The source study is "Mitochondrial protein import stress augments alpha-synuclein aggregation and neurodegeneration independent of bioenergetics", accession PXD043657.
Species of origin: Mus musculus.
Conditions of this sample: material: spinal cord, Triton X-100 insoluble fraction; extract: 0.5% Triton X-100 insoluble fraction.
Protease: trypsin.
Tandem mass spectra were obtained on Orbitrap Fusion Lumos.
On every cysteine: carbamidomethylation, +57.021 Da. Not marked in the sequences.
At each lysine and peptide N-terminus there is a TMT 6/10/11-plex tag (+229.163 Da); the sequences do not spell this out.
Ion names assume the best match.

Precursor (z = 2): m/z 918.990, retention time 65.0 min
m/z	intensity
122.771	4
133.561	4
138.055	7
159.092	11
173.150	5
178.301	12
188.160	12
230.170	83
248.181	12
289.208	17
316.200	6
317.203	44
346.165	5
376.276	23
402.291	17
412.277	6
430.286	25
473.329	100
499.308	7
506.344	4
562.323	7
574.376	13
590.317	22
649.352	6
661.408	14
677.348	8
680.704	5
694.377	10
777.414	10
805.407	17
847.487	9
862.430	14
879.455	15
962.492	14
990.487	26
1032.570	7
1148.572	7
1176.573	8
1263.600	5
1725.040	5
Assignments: imm. W = 159.092; tag ion = 230.170; a1 = 289.208; b1 = 317.203; y1 = 376.276; a2 = 402.291; b2-H2O = 412.277; b2 = 430.286; y2 = 473.329; a3 = 562.323; y3 = 574.376; b3 = 590.317; a4 = 649.352; y4 = 661.408; b4 = 677.348; a5 = 777.414; b5 = 805.407; y5 = 847.487; b6 = 862.430; a7 = 962.492; b7 = 990.487; y7 = 1032.570; a8 = 1148.572; b8 = 1176.573; b9 = 1263.600
Best match: SICSQGQWSTPK
Posterior probability: 0.99
Elemental formula: C74[13C]8H131N19[15N]2O24S | Explained intensity: 82% | Protein match: Gamma-aminobutyric acid type B receptor subunit 1 (Gabbr1, Q9WV18) | Protein positions: 142-153 | Residues the ladder does not order: none